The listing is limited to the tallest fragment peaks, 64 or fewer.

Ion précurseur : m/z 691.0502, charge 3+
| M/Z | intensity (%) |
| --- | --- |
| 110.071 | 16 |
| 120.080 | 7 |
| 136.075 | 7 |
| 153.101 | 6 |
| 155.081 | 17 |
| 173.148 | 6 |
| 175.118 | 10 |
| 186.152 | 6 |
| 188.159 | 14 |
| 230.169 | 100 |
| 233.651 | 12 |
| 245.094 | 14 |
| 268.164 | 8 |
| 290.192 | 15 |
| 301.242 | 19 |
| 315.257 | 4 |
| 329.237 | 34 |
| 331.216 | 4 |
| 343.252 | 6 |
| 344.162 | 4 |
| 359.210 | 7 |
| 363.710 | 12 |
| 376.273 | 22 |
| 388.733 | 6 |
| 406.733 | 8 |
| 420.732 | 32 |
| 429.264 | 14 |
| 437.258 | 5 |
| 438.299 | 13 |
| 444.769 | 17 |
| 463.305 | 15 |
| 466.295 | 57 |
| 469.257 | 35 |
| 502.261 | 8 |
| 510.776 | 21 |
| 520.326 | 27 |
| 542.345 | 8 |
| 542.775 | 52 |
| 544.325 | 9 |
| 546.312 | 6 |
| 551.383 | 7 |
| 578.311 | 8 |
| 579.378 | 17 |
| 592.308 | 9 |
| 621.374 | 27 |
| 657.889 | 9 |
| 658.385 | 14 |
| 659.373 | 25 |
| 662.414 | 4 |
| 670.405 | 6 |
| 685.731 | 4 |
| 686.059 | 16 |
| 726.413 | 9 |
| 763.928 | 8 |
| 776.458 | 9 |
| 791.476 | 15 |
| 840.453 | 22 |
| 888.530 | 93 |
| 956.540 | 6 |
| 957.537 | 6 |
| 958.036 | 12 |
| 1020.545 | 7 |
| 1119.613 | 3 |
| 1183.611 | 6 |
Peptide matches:
1) (+229.16)-VHLM(+15.99)NPM(+15.99)VPGLTGSK(+229.16) | 99%
Elemental formula: C85[13C]8H157N21[15N]2O25S2
Precursor mass error: -4.0 ppm
Explained intensity: 73%
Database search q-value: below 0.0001
Observed mass: 2070.129 Da
Assignments:
imm H 110.071
int PG 155.081
intact tag 230.169
b2^2 233.651
int PM(+15.99) 245.094
int PGL 268.164
b3^2 290.192
a1 301.242
b1 329.237
int PM(+15.99)V 344.162
b4^2 363.710
y1 376.273
b5^2 420.732
a2 438.299
y7^2 444.769
y2 463.305
b2 466.295
b6^2 469.257
y3 520.326
b7^2 542.775
a3 551.383
b3 579.378
b8^2 592.308
y4 621.374
b4-CH4SO 662.414
b4 726.413
b5-CH4SO 776.458
y6 791.476
b5 840.453
y7 888.530
b7-CH4SO 1020.545
b8-CH4SO 1119.613
b8 1183.611

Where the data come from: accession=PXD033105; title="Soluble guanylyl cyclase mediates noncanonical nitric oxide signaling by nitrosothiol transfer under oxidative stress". The study's record names Mus musculus and Rattus norvegicus. The digestion used trypsin. The mass spectrometer was Q Exactive HF.